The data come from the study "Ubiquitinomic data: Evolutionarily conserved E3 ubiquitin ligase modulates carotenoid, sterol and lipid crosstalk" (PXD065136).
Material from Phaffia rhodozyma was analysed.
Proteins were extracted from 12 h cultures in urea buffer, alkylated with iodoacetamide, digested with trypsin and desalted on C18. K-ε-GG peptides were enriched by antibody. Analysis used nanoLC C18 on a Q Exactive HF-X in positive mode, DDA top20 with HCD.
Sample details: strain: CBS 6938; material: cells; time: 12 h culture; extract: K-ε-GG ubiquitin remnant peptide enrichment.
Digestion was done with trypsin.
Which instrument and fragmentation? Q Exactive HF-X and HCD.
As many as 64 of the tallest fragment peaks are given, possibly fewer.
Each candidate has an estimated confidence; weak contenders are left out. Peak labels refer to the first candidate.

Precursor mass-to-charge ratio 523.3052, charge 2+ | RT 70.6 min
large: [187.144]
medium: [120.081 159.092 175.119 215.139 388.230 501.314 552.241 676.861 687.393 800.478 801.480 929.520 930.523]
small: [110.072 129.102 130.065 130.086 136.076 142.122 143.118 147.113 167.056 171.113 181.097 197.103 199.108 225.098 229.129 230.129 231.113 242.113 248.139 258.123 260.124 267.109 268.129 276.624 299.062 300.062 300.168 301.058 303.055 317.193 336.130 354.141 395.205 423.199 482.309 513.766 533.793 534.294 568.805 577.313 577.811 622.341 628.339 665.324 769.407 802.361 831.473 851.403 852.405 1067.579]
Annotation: [(175.119, "y1 +R"), (482.309, "y4 +PPL"), (831.473, "y7 +TTF"), (215.139, "b2 +TI"), (187.144, "a2"), (120.081, "immonium F")]
Candidate sequences:
1) TITTFPPLR [80%]